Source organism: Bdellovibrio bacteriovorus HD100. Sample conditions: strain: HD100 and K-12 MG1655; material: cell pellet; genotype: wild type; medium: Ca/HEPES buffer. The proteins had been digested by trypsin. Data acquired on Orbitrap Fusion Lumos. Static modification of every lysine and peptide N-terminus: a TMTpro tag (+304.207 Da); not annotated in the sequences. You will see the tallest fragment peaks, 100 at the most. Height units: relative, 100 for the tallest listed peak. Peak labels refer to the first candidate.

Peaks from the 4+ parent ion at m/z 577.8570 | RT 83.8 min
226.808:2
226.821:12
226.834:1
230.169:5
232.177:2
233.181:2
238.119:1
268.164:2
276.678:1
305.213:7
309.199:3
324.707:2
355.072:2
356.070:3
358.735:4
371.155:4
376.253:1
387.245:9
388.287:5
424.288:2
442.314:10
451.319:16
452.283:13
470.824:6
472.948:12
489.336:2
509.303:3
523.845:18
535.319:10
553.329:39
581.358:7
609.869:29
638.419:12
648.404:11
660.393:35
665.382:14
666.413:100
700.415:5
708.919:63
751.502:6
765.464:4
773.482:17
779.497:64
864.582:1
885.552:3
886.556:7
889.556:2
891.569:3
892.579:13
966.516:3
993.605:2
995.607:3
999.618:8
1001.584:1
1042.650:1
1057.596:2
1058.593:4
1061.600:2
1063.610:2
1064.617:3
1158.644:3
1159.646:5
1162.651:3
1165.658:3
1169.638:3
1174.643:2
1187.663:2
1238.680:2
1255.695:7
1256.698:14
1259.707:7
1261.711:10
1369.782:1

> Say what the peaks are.
- 451.319: y1 +K
- 442.314: y2²⁺ +K
- 523.845: y3²⁺ +Y
- 581.358: y4²⁺ +D
- 609.869: y5²⁺ +G
- 660.393: y6²⁺ +T
- 708.919: y7²⁺ +P
- 472.948: y7³⁺
- 765.464: y8²⁺ +L
- 452.283: b1 +F
- 553.329: b2 +T
- 666.413: b3 +L
- 779.497: b4 +I
- 892.579: b5 +L
- 535.319: b2-H2O
- 648.404: b3-H2O
- 424.288: a1
- 638.419: a3
- 751.502: a4
- 864.582: a5
- 371.155: internal PTGD
- 966.516: internal PTGDYK
- 305.213: whole tag

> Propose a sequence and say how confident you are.
FTLILPTGDYKK
Conf.: 99%

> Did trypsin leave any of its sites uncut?
The enzyme failed to cut after K11, giving a count of 1.